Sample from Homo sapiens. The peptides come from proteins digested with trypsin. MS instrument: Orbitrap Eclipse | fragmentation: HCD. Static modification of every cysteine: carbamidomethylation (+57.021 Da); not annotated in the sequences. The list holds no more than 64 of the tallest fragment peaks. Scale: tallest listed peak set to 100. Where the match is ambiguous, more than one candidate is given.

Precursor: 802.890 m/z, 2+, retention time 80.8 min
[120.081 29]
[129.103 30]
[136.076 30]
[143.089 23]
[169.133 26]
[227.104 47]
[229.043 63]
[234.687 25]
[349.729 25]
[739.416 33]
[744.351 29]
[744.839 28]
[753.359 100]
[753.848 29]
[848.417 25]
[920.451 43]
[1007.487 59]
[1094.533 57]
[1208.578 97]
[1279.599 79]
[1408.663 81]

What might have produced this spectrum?
VPEANSSWMDTVIR (near certain, 99%)

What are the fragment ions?
169.133,a2
227.104,internal PE
744.351,y13-H2O++
744.839,y13-NH3++
753.359,y13++
920.451,y7
1007.487,y8
1094.533,y9
1208.578,y10
1279.599,y11
1408.663,y12

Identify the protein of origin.
Dihydrolipoyllysine-residue acetyltransferase component of pyruvate dehydrogenase complex, mitochondrial (DLAT, P10515), residues 491 to 504.